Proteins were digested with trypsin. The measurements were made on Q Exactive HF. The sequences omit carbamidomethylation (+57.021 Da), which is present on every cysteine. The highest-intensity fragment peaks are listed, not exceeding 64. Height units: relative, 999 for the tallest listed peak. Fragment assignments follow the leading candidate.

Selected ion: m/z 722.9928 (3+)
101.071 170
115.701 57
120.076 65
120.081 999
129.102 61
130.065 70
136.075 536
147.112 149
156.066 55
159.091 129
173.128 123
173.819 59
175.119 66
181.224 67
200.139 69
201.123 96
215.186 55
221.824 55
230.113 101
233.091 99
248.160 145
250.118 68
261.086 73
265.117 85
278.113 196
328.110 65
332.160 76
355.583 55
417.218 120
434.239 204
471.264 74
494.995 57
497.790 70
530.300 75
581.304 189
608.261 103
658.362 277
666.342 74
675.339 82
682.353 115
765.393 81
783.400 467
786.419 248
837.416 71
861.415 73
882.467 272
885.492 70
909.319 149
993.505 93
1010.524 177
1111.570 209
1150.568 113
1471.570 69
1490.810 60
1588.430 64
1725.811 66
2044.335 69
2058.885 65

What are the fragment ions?
y1+ 147.11
y2+ 248.16
y3+ 434.24
y4+ 581.30
y5+ 682.35
y6+ 783.40
y7+ 882.47
y8+ 1010.52
y9+ 1111.57
b2+ 278.11
b8+ 909.32
y1-H2O+ 129.10
y6-H2O+ 765.39
y8-NH3+ 993.51
b2-NH3+ 261.09
a2+ 250.12
int. VT-CO 173.13
int. VT 201.12
int. TQ 230.11
Q immonium 101.07
F immonium 120.08
Y immonium 136.08
W immonium 159.09

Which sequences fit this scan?
YNSADEDNFTQVTTFWTK
Conf.: 99%

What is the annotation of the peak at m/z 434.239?
mz=434.239; ion=y3+; description=the last 3 residues (WTK), charge 1+

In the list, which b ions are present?
b2 and b8.

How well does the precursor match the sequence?
Since the calculated m/z is 722.9920, the error works out to +1.1 ppm.